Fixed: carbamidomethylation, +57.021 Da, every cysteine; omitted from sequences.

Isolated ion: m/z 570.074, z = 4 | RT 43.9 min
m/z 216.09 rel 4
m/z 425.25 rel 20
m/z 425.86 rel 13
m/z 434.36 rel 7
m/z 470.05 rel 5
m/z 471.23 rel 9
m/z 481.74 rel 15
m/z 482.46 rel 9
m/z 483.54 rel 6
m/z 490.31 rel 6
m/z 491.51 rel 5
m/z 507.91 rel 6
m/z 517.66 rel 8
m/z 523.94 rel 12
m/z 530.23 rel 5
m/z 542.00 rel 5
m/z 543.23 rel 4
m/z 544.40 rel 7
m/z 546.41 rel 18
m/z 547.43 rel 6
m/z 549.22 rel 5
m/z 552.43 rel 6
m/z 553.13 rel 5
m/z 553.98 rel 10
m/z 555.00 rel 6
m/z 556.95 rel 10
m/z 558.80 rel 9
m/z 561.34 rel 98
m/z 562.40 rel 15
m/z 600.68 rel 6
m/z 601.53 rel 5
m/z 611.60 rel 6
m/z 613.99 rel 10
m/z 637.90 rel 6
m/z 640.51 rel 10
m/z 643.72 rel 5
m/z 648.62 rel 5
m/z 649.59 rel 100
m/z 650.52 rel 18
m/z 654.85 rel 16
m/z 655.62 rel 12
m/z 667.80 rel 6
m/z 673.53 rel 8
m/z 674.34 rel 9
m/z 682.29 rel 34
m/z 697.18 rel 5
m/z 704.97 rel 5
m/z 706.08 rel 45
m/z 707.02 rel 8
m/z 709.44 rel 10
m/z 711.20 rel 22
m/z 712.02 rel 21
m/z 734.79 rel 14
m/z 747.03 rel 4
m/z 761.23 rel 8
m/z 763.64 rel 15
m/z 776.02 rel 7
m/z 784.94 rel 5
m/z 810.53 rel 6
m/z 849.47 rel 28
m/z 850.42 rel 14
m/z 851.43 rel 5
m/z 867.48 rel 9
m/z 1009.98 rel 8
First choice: SKTVINTDKAPAAIGTYSQAIK, secure, 99%
Modifications: none
Chemical formula: C100H169N27O33
Calculated monoisotopic mass: 2276.2376 Da
Share of listed intensity explained: 57%
Cleavages seen: 10 of 21
Fragment matches:
m/z 216.09 rel 4 id b2
m/z 425.25 rel 20 id none
m/z 425.86 rel 13 id none
m/z 434.36 rel 7 id y8^2
m/z 470.05 rel 5 id none
m/z 471.23 rel 9 id b14^3
m/z 481.74 rel 15 id none
m/z 482.46 rel 9 id none
m/z 483.54 rel 6 id none
m/z 490.31 rel 6 id none
m/z 491.51 rel 5 id none
m/z 507.91 rel 6 id none
m/z 517.66 rel 8 id none
m/z 523.94 rel 12 id b16^3
m/z 530.23 rel 5 id none
m/z 542.00 rel 5 id none
m/z 543.23 rel 4 id none
m/z 544.40 rel 7 id none
m/z 546.41 rel 18 id y5
m/z 547.43 rel 6 id y5 iso1
m/z 549.22 rel 5 id none
m/z 552.43 rel 6 id none
m/z 553.13 rel 5 id none
m/z 553.98 rel 10 id none
m/z 555.00 rel 6 id none
m/z 556.95 rel 10 id none
m/z 558.80 rel 9 id none
m/z 561.34 rel 98 id y11^2
m/z 562.40 rel 15 id none
m/z 600.68 rel 6 id none
m/z 601.53 rel 5 id none
m/z 611.60 rel 6 id none
m/z 613.99 rel 10 id b12^2
m/z 637.90 rel 6 id none
m/z 640.51 rel 10 id b13-H2O^2
m/z 643.72 rel 5 id none
m/z 648.62 rel 5 id none
m/z 649.59 rel 100 id b13^2
m/z 650.52 rel 18 id none
m/z 654.85 rel 16 id none
m/z 655.62 rel 12 id none
m/z 667.80 rel 6 id none
m/z 673.53 rel 8 id none
m/z 674.34 rel 9 id none
m/z 682.29 rel 34 id y20-H2O^3
m/z 697.18 rel 5 id none
m/z 704.97 rel 5 id none
m/z 706.08 rel 45 id b14^2
m/z 707.02 rel 8 id none
m/z 709.44 rel 10 id y6
m/z 711.20 rel 22 id b21^3
m/z 712.02 rel 21 id none
m/z 734.79 rel 14 id b15^2
m/z 747.03 rel 4 id none
m/z 761.23 rel 8 id none
m/z 763.64 rel 15 id none
m/z 776.02 rel 7 id none
m/z 784.94 rel 5 id b16^2
m/z 810.53 rel 6 id y7
m/z 849.47 rel 28 id y8-H2O
m/z 850.42 rel 14 id y8-H2O iso1
m/z 851.43 rel 5 id none
m/z 867.48 rel 9 id y8
m/z 1009.98 rel 8 id b20^2

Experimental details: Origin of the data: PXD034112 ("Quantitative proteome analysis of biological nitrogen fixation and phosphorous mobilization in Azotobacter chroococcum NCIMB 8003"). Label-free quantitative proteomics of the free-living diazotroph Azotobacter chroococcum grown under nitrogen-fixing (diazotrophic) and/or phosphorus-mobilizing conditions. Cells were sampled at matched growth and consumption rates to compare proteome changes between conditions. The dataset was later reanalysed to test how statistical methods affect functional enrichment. Experimental condition: organism: Azotobacter chroococcum; strain: NCIMB 8003; material: cells. Proteins were subjected to digestion with trypsin. Measured on Orbitrap Fusion (CID). Low-resolution MS/MS; allow 0.5 m/z on fragment masses.